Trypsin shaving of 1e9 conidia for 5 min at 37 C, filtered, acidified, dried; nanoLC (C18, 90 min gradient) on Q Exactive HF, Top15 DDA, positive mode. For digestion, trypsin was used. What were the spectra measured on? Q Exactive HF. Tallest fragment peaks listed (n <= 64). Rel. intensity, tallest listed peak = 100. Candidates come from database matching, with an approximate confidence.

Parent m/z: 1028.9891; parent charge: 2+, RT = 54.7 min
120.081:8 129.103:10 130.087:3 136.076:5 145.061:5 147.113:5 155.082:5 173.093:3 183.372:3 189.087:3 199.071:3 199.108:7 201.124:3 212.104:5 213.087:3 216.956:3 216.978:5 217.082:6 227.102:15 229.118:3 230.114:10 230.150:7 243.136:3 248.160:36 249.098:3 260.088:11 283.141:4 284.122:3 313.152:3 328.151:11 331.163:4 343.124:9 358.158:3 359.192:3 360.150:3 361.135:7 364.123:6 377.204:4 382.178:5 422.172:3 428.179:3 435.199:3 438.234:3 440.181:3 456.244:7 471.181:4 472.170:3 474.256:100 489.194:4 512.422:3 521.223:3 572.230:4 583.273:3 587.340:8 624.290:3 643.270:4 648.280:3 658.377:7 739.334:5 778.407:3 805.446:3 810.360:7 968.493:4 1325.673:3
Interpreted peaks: 147.11 y1+ +K, 248.16 y2+ +T, 377.20 y3+ +E, 474.26 y4+ +P, 587.34 y5+ +I, 658.38 y6+ +A, 805.45 y7+ +F, 1325.67 y11+, 145.06 b2+ +SG, 260.09 b3+ +D, 361.14 b4+ +T, 489.19 b5+ +Q, 129.10 y1-H2O+, 130.09 y1-NH3+, 230.15 y2-H2O+, 359.19 y3-H2O+, 456.24 y4-H2O+, 343.12 b4-H2O+, 471.18 b5-H2O+, 472.17 b5-NH3+, 572.23 b6-H2O+, 643.27 b7-H2O+, 155.08 int TA-H2O, 173.09 int TA, 189.09 int DT-CO, 199.07 int DT-H2O, 199.11 int PE-CO, 201.12 int DL-CO, 212.10 int TQ-H2O, 217.08 int DT, 227.10 int PE, 229.12 int DL, 230.11 int TQ, 243.14 int LE, 313.15 int TQT-H2O, 328.15 int PET, 331.16 int TQT, 382.18 int YFA, 422.17 int EYF-H2O, 440.18 int EYF, 521.22 int DLEY, 120.08 imm. F, 136.08 imm. Y
Candidates:
  SGDTQTAADLEYFAIPETK | 0.99
Monoisotopic mass: 2055.9637 Da
Precursor error: -0.0 ppm
Matched intensity: 82%
Cleavages seen: 12 of 18
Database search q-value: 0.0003
Precursor neutral mass: 2055.964 Da